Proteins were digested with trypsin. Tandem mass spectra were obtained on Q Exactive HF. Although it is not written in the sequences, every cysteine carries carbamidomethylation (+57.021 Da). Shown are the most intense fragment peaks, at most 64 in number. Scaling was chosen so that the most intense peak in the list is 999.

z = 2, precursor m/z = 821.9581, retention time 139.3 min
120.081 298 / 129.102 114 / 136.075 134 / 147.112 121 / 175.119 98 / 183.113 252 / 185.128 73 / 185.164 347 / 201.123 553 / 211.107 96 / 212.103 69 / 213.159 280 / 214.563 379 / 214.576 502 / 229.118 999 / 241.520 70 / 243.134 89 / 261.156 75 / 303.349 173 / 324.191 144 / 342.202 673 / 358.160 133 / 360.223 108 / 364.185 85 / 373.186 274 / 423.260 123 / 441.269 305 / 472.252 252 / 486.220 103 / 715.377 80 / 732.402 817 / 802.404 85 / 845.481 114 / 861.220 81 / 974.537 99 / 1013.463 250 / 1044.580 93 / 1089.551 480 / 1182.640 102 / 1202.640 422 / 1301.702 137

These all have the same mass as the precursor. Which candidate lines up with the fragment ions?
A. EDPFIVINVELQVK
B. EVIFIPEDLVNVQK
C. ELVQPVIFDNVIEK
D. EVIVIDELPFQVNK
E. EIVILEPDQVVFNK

D - EVIVIDELPFQVNK. b and y ions matched in the spectrum: 1 for A, 4 for B, 4 for C, 12 for D and 5 for E.

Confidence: very high
Fragment annotation: y1 147.112, y2 261.156, y3 360.223, y6 732.402, y7 845.481, y8 974.537, y9 1089.551, y10 1202.640, y11 1301.702, b2 229.118, b3 342.202, b4 441.269, y1-H2O 129.102, y6-NH3 715.377, b2-H2O 211.107, b3-H2O 324.191, b4-H2O 423.260, a2 201.123, int VI-CO 185.164, int VI 213.159, int EL 243.134, int IDE 358.160, int PFQ 373.186, int PFQV 472.252, F immonium 120.081